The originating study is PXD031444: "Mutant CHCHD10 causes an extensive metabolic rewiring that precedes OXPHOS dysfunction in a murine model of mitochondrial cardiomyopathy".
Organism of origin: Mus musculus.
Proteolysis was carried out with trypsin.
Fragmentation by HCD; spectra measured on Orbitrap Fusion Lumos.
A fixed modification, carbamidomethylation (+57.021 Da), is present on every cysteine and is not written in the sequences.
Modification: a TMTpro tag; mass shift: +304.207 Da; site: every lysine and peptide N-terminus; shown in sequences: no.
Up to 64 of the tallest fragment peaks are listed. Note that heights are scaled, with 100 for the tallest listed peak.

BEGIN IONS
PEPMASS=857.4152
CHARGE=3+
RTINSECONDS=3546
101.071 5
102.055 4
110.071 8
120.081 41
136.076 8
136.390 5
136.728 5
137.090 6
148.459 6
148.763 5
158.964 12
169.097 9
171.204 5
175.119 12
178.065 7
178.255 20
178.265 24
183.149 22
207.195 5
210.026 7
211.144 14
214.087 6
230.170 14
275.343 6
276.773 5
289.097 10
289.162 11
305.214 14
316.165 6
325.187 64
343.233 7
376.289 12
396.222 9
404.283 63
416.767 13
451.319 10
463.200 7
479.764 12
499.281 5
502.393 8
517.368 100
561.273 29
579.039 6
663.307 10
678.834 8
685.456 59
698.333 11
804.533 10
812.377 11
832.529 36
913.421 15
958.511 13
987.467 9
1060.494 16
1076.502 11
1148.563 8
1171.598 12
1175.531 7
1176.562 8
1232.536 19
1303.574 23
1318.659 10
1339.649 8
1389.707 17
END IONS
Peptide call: VIPAFM(ox)CQAGDFTNHNGTGGR
P(correct): 0.99
Mods: oxidation on M6; Calculated monoisotopic mass: 2569.2127 Da; Error: +4.3 ppm; Bond coverage: 14 of 20; Protein: Peptidyl-prolyl cis-trans isomerase F, mitochondrial (Ppif, Q99KR7); Location: 97-117; Precursor neutral mass: 2569.224 Da; Residues whose order the peaks leave open: P3-A4, M6-Q8, N16-T18
Peaks accounted for: y1 = 175.119, y3 = 289.162, y6 = 561.273, y7 = 698.333, y8 = 812.377, y9 = 913.421, y10 = 1060.494, y11 = 1175.531, y12 = 1232.536, y13 = 1303.574, b1 = 404.283, b2 = 517.368, b4 = 685.456, b5 = 832.529, a1 = 376.289, a5 = 804.533, internal-PA = 169.097, internal-IP-CO = 183.149, internal-IP = 211.144, internal-CQ = 289.097, internal-PAF = 316.165, internal-PAFM(ox) = 463.200, Q immonium = 101.071, H immonium = 110.071, F immonium = 120.081, intact tag = 305.214